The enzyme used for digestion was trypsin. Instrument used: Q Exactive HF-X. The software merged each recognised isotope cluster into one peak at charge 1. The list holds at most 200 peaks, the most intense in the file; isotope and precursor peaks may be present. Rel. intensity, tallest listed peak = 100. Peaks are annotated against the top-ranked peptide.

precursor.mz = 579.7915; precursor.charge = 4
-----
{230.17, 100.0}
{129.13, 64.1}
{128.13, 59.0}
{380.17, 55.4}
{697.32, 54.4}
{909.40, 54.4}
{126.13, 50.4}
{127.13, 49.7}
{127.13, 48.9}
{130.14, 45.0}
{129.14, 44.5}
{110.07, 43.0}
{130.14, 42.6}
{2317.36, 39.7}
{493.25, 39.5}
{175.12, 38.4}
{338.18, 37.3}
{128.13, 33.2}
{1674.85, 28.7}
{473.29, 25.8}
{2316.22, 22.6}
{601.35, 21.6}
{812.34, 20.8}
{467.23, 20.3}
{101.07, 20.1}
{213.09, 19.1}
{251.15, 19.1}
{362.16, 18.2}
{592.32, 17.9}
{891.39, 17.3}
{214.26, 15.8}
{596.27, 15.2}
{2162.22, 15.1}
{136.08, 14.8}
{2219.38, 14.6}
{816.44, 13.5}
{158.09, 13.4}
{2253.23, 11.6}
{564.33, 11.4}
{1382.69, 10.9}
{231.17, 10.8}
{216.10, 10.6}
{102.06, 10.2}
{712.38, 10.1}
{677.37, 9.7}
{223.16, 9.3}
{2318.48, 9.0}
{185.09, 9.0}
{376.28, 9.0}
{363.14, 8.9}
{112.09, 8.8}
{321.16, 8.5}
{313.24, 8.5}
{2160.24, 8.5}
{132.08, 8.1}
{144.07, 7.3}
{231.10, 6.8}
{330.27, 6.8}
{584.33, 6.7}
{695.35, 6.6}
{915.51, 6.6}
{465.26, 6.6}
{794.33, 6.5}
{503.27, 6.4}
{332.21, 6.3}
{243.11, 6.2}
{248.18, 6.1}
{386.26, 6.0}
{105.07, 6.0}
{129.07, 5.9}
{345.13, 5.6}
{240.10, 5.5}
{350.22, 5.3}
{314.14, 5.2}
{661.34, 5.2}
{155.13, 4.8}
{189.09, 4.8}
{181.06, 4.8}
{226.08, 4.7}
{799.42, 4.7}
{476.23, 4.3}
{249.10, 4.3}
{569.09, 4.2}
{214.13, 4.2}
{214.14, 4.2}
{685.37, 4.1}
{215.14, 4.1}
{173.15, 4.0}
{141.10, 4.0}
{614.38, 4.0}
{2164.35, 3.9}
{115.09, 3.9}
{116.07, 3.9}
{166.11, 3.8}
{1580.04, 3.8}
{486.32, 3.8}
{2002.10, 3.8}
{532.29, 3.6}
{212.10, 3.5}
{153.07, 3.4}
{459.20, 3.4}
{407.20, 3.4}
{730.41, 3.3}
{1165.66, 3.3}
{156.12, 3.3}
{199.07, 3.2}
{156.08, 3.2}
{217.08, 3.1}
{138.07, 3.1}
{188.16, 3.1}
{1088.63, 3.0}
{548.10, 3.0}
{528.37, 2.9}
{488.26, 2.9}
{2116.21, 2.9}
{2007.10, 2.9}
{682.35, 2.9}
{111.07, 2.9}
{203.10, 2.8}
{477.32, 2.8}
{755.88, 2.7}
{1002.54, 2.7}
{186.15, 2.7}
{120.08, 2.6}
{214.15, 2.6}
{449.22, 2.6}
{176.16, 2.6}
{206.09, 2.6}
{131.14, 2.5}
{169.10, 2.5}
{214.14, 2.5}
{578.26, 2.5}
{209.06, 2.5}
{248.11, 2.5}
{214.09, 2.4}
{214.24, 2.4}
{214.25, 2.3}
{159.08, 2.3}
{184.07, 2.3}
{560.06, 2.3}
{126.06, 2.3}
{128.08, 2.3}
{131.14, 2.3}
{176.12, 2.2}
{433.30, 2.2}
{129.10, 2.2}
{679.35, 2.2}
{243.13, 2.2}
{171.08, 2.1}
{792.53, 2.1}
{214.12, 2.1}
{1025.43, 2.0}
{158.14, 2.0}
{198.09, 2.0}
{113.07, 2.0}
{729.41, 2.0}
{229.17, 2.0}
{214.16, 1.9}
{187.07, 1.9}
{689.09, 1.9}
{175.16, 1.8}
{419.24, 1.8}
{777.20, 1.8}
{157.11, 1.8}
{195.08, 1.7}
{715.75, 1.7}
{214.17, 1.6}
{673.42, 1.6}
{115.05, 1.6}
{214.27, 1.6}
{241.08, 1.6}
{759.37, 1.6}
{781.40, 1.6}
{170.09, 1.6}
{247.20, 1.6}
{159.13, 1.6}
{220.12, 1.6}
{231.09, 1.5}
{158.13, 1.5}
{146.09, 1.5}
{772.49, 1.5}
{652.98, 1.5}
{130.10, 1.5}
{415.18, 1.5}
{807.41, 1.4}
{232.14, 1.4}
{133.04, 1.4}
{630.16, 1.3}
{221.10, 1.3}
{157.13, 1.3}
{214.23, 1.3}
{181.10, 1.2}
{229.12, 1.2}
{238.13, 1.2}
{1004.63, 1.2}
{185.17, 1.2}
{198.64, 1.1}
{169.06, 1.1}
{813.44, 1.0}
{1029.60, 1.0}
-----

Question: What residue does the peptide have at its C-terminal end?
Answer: R, arginine.

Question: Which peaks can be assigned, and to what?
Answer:
whole tag 230.17
tag reporter 129.13
tag reporter 128.13
b3 380.17
y5 697.32
y7 909.40
tag reporter 126.13
tag reporter 127.13
tag reporter 127.13
tag reporter 130.14
tag reporter 129.14
imm. H 110.07
tag reporter 130.14
b4 493.25
y1 175.12
y2 338.18
tag reporter 128.13
int K(tmt)D 473.29
int QK(tmt)D 601.35
y6 812.34
y3 467.23
imm. Q 101.07
int DP 213.09
int HL 251.15
b3-18 362.16
b5 592.32
y7-18 891.39
y4 596.27
imm. Y 136.08
y1-17 158.09
a5 564.33
whole tag isotope 231.17
int SQ 216.10
imm. E 102.06
int HL-28 223.16
int DP-28 185.09
b3-17 363.14
imm. R-17 112.09
y2-17 321.16
int TE 231.10
a4 465.26
y6-18 794.33
b2 243.11
int HLV 350.22
int PDT 314.14
b6-18 661.34
int DT-28 189.09
b2-17 226.08
b4-17 476.23
int K(tmt)DPD 685.37
int QQK(tmt) 614.38
int QK(tmt) 486.32
int DT-18 199.07
int DT 217.08
imm. H isotope 111.07
int TE-28 203.10
y3-18 449.22
tag reporter 131.14
y4-18 578.26
int DP isotope 214.09
tag reporter 131.14
y1 isotope 176.12
b6 679.35
int SQ-18 198.09
int QQK(tmt)D 729.41
y1-18 157.11
b7 807.41

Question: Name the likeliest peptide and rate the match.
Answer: NQHLVSQQK(tmt)DPDTEEYR 0.99

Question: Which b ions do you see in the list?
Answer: b2, b3, b4, b5, b6 and b7.